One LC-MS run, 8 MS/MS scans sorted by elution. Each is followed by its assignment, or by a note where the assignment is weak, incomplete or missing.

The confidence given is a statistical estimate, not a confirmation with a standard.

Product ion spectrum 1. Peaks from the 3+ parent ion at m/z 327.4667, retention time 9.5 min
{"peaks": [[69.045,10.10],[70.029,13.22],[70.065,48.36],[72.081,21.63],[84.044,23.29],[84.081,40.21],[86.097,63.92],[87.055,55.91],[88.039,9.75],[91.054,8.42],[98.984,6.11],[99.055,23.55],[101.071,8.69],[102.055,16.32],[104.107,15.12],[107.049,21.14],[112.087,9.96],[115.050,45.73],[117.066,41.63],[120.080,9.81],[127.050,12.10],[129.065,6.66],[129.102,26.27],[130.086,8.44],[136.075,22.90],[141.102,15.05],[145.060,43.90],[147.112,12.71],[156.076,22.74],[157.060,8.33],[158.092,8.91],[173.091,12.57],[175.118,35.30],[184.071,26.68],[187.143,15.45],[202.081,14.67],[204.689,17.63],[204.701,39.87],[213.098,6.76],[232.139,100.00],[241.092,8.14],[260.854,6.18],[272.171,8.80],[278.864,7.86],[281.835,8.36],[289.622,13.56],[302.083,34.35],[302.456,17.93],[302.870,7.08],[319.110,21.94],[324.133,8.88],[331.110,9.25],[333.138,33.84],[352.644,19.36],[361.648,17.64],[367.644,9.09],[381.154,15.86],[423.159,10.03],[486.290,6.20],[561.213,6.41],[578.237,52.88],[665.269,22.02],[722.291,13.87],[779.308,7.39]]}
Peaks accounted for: [(84.08, "K-NH3 immonium"), (87.06, "a2+"), (88.04, "D immonium"), (115.05, "b2+"), (129.10, "y1-H2O+"), (130.09, "y1-NH3+"), (147.11, "y1+"), (184.07, "b3-H2O+"), (202.08, "b3+"), (241.09, "b4-H2O+"), (324.13, "y6-H2O++"), (333.14, "y6++"), (352.64, "y7-H2O++"), (361.65, "y7++"), (381.15, "y8-H2O++"), (665.27, "y6+"), (722.29, "y7+"), (779.31, "y8+")]
Top hit: GGSGGN(deam)SSNDK, likely; else GGSGGNSSN(deam)DK, unlikely
Protein match: Dystrophia myotonica WD repeat-containing protein (Dmwd, Q08274)
Precursor neutral mass: 979.378 Da

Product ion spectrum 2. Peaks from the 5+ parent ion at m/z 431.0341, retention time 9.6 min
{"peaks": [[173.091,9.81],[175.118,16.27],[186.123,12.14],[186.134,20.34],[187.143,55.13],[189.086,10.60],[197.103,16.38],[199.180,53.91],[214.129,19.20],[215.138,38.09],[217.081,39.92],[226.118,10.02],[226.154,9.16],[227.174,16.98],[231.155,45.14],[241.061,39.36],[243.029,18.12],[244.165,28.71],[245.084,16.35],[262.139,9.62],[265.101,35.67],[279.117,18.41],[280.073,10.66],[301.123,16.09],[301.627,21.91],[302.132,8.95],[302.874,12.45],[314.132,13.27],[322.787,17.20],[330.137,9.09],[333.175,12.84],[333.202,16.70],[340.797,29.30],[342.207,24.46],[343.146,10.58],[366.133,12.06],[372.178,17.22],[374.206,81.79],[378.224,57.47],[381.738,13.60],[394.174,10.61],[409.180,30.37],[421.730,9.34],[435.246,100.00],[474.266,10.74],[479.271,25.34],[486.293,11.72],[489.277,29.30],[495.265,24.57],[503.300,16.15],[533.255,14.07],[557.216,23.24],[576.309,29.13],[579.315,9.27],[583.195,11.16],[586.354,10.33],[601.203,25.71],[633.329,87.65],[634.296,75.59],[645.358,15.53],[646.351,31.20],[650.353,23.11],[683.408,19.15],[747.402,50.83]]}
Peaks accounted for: nothing assigned
Top hit: not identified
Precursor neutral mass: 2150.134 Da

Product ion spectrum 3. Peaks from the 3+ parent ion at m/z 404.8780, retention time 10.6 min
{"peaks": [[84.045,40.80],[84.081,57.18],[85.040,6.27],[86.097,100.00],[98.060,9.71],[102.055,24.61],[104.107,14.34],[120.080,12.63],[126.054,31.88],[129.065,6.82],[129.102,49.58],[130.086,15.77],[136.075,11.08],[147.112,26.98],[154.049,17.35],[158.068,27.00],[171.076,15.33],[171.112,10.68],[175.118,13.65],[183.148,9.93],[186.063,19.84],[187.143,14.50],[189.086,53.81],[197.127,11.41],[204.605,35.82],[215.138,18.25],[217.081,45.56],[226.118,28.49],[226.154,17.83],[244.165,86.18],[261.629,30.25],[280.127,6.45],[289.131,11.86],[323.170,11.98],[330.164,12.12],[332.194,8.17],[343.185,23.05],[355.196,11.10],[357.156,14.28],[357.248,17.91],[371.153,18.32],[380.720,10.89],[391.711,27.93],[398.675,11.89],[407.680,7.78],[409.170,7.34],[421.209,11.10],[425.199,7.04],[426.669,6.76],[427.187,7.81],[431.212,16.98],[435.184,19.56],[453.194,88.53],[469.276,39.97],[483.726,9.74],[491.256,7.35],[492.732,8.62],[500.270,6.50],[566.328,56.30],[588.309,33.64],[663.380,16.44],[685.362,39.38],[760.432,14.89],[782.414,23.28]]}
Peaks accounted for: nothing assigned
Top hit: no confident match
Precursor neutral mass: 1211.612 Da

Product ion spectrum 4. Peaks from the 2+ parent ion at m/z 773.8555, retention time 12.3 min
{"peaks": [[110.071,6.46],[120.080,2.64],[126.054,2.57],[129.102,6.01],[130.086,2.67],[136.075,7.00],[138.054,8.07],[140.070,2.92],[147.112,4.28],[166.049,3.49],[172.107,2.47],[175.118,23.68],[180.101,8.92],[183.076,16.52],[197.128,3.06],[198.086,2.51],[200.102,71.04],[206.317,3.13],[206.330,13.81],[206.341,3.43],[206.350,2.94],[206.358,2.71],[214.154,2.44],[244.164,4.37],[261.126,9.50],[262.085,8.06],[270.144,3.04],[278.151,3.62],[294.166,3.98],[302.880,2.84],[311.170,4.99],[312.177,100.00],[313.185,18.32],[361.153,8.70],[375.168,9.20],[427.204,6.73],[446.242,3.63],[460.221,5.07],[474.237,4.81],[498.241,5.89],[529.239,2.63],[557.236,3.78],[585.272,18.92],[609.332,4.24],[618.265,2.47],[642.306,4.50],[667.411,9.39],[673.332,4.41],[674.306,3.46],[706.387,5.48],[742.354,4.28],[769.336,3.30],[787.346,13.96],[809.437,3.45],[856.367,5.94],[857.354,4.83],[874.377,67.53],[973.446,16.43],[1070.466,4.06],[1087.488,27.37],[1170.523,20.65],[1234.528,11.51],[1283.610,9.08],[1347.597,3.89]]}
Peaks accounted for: [(110.07, "H immonium"), (172.11, "a2+"), (175.12, "y1+"), (183.08, "b2-NH3+"), (200.10, "b2+"), (261.13, "internal IM(ox)"), (262.09, "internal M(ox)N"), (294.17, "y2-H2O+"), (312.18, "y2+"), (313.19, "b3+"), (361.15, "internal M(ox)NV"), (375.17, "internal IM(ox)N"), (427.20, "y3+"), (460.22, "b4+"), (474.24, "internal IM(ox)NV"), (498.24, "y4+"), (557.24, "b5-NH3+"), (585.27, "y5+"), (609.33, "b6-CH4SO+"), (642.31, "y11-CH4SO++"), (673.33, "b6+"), (674.31, "y11++"), (742.35, "b7-H2O+"), (769.34, "y6-H2O+"), (787.35, "y6+"), (856.37, "y7-H2O+"), (857.35, "y7-NH3+"), (874.38, "y7+"), (973.45, "y8+"), (1070.47, "y9-NH3+"), (1087.49, "y9+"), (1170.52, "y10-CH4SO+"), (1234.53, "y10+"), (1283.61, "y11-CH4SO+"), (1347.60, "y11+")]
Top hit: AQIM(ox)NVSW(ox)SADHR, probable
Molecular formula: C64H99N21O22S
Bonds covered: 11 of 12
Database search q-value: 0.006
Protein match: Lipoamide acyltransferase component of branched-chain alpha-keto acid dehydrogenase complex, mitochondrial (Dbt, P53395)
Precursor neutral mass: 1545.696 Da

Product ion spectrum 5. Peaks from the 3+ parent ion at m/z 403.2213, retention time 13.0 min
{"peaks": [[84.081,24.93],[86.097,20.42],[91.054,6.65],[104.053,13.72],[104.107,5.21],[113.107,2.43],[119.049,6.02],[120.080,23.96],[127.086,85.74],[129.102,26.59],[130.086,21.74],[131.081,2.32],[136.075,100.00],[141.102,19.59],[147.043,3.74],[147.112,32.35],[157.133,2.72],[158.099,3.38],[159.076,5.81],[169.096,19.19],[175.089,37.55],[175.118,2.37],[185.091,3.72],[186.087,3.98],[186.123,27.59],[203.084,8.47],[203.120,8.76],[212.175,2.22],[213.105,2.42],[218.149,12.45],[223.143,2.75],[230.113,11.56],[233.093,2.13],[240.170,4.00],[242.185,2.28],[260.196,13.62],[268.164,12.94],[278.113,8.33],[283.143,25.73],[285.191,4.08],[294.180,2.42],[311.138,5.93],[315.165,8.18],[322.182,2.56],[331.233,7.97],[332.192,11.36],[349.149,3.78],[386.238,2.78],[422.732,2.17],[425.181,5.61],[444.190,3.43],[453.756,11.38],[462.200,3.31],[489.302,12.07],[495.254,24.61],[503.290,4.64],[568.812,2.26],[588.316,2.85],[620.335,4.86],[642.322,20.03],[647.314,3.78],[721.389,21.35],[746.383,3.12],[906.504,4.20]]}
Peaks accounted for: [(84.08, "K-NH3 immonium"), (86.10, "L/I immonium"), (104.05, "M immonium"), (129.10, "y1-H2O+"), (130.09, "y1-NH3+"), (147.11, "y1+"), (175.09, "a2+"), (203.08, "b2+"), (230.11, "internal SAA"), (242.19, "y2-H2O+"), (260.20, "y2+"), (331.23, "y3+"), (386.24, "internal VK(cam)T"), (453.76, "y8++"), (489.30, "y5+"), (503.29, "y9++"), (568.81, "y10++"), (588.32, "b5+"), (721.39, "y7+"), (906.50, "y8+")]
Top hit: AMVK(cam)TMSAALK, probable
Molecular formula: C51H94N14O15S2
Bonds covered: 9 of 10
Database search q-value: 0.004
Protein match: Lipoamide acyltransferase component of branched-chain alpha-keto acid dehydrogenase complex, mitochondrial (Dbt, P53395)
Precursor neutral mass: 1206.642 Da

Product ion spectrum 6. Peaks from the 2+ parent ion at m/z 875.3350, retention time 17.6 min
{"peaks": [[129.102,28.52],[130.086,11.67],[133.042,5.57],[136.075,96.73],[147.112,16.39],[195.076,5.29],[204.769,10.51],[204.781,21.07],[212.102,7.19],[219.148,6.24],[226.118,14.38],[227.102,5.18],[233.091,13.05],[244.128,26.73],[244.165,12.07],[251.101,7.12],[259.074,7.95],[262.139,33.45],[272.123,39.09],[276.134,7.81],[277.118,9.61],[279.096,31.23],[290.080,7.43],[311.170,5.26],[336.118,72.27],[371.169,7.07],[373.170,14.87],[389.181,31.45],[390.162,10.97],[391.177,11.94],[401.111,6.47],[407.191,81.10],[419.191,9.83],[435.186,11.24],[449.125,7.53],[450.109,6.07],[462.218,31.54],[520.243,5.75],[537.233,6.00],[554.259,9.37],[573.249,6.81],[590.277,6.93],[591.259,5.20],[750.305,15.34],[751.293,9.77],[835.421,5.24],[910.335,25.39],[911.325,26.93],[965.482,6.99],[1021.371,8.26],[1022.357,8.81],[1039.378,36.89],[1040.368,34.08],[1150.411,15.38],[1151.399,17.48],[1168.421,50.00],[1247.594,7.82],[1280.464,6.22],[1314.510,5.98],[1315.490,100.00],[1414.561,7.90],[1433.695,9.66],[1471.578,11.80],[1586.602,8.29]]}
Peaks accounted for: [(129.10, "y1-H2O+"), (130.09, "y1-NH3+"), (133.04, "C(cam) immonium"), (136.08, "Y immonium"), (147.11, "y1+"), (244.13, "y2-H2O+"), (251.10, "a2+"), (262.14, "y2+"), (272.12, "internal N(deam)GV"), (277.12, "internal FQ(deam)"), (279.10, "b2+"), (290.08, "internal EC(cam)"), (336.12, "b3+"), (373.17, "y3-H2O+"), (391.18, "y3+"), (407.19, "a4+"), (419.19, "internal N(deam)GVF"), (435.19, "b4+"), (449.13, "internal C(cam)C(cam)Q"), (450.11, "internal EC(cam)C(cam)"), (462.22, "y4+"), (573.25, "y5-NH3+"), (590.28, "y5+"), (750.31, "y6+"), (910.34, "y7+"), (1021.37, "y8-H2O+"), (1022.36, "y8-NH3+"), (1039.38, "y8+"), (1150.41, "y9-H2O+"), (1151.40, "y9-NH3+"), (1168.42, "y9+"), (1315.49, "y10+"), (1414.56, "y11+"), (1471.58, "y12+"), (1586.60, "y13+")]
Top hit: YN(deam)GVFQ(deam)EC(cam)C(cam)QAEDK, probable; else YN(deam)GVFQEC(cam)C(cam)Q(deam)AEDK, unlikely
Molecular formula: C72H104N18O29S2
Bonds covered: 13 of 13
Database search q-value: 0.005
Protein match: Albumin (ALB, P02769)
Precursor neutral mass: 1748.655 Da

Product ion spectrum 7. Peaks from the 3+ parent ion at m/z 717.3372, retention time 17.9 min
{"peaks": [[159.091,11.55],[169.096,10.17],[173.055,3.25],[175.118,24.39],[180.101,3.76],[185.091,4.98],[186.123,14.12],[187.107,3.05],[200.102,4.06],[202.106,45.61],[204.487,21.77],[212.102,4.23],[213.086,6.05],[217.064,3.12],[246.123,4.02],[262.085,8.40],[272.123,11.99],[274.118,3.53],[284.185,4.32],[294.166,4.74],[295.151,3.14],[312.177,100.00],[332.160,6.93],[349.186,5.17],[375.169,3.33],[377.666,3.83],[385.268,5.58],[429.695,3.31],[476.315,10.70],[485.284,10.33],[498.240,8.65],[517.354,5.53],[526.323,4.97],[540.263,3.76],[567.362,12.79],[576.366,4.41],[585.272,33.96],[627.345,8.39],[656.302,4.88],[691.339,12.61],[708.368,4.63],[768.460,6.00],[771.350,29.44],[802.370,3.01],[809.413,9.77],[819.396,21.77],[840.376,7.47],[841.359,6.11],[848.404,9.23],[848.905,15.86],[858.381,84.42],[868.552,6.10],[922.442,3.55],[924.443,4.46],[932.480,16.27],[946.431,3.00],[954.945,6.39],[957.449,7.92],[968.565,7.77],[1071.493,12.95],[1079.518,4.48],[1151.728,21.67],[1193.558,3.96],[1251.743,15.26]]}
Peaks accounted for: [(159.09, "W immonium"), (169.10, "internal VS-H2O"), (173.06, "b2+"), (175.12, "y1+"), (187.11, "internal VS"), (200.10, "internal AQ"), (246.12, "internal SW-CO"), (262.09, "internal M(ox)N"), (272.12, "b3+"), (274.12, "internal SW"), (294.17, "y2-H2O+"), (295.15, "y2-NH3+"), (312.18, "y2+"), (349.19, "internal YK(cam)"), (375.17, "internal IM(ox)N"), (377.67, "y6-NH3++"), (429.70, "y7++"), (498.24, "y4+"), (540.26, "b9++"), (585.27, "y5+"), (691.34, "b6+"), (771.35, "y6+"), (802.37, "b7-NH3+"), (819.40, "b7+"), (840.38, "y7-H2O+"), (841.36, "y7-NH3+"), (858.38, "y7+"), (932.48, "b8+"), (957.45, "y8+"), (1071.49, "y9+"), (1079.52, "b9+"), (1193.56, "b10+")]
Top hit: GDVYK(cam)AQIM(ox)NVSWSADHR, likely
Precursor neutral mass: 2148.990 Da

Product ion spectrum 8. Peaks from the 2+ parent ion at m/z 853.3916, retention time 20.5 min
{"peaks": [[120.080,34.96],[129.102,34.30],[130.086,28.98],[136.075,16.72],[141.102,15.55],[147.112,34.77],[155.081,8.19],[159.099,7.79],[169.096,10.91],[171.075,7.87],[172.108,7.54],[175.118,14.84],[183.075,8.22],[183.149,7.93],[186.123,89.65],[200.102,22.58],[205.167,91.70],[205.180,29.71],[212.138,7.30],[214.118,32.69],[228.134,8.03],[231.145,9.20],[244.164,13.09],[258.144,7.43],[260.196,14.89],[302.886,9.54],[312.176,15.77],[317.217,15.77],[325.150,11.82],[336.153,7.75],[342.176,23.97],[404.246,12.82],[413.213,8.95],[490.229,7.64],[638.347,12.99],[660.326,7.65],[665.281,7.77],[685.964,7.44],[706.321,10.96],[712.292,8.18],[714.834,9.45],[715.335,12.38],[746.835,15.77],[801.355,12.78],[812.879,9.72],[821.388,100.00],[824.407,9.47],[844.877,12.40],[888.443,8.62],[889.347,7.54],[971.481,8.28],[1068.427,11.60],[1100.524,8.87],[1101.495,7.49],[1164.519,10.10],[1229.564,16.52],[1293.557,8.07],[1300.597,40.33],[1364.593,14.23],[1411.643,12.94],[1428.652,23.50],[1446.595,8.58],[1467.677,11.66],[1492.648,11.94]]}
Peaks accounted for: [(120.08, "F immonium"), (129.10, "y1-H2O+"), (130.09, "y1-NH3+"), (147.11, "y1+"), (186.12, "a2+"), (214.12, "b2+"), (258.14, "internal SGL"), (260.20, "y2+"), (317.22, "y3+"), (325.15, "b3-NH3+"), (342.18, "b3+"), (404.25, "y4+"), (413.21, "b4+"), (638.35, "y6+"), (714.83, "y13-CH4SO++"), (715.34, "y13-CH4SO++ isotope"), (746.84, "y13++"), (821.39, "parent-CH4SO++"), (844.88, "parent-NH3++"), (888.44, "y8+"), (971.48, "y9-CH4SO+"), (1068.43, "b9+"), (1100.52, "y10-CH4SO+"), (1164.52, "y10+"), (1229.56, "y11-CH4SO+"), (1293.56, "y11+"), (1300.60, "y12-CH4SO+"), (1364.59, "y12+"), (1428.65, "y13-CH4SO+"), (1492.65, "y13+")]
Top hit: NVQAEEM(ox)VEFSSGLK + a sodium ion in place of a proton (+21.982 Da) (site open), probable
Protein match: ATP synthase F(1) complex subunit alpha, mitochondrial (Atp5f1a, Q03265)
Precursor neutral mass: 1704.769 Da

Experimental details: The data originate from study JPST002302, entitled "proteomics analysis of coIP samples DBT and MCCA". In terms of species, the sample is from Mus musculus. Sample details: treatment: anti-DBT antibody pull-down. Enzyme used for proteolysis: trypsin. Spectra from Q Exactive, fragmentation method HCD.